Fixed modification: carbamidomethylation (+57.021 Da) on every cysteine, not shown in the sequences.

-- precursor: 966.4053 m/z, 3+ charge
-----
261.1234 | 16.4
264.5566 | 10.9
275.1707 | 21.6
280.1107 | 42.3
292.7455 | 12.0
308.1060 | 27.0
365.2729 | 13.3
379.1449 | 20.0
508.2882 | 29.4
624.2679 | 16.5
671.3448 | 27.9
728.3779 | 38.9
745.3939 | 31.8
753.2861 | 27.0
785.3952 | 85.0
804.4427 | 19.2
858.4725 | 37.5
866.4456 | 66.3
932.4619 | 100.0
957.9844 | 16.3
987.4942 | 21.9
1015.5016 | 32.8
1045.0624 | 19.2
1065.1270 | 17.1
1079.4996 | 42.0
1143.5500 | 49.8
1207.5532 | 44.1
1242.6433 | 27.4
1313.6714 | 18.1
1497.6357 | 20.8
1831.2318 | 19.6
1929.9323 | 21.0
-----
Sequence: CFASDTAM[+15.9949]ECTTEAVQM[+15.9949]FGGYGYIR, probability 90%
PTMs: oxidation on M8 and oxidation on M17; Precursor mass error: +4.4 ppm; Bonds covered: 10 of 24; Protein: Acyl-CoA dehydrogenase, C-terminal domain protein (HMP0721_1528, E6MHP3); Residues: 320-344; Species: Pseudoramibacter alactolyticus; Precursor neutral mass: 2896.194 Da; Order not shown by the fragments: C1-F2, S4-A7, M8-V15, G22-R25
Marked peaks: 508.2882 y4, 671.3448 y5, 728.3779 y6, 785.3952 y7, 932.4619 y8, 1079.4996 y9, 1207.5532 y10, 308.1060 b2, 379.1449 b3, 753.2861 b7, 1015.5016 y9-CH4SO, 1313.6714 y12-CH4SO, 280.1107 a2

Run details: Species in the dataset: Anaerostipes caccae and Pseudoramibacter alactolyticus. Sample conditions: material: cells; time: mid-exponential phase. Protein digestion was performed with trypsin. Recorded with HCD fragmentation (instrument: Q Exactive).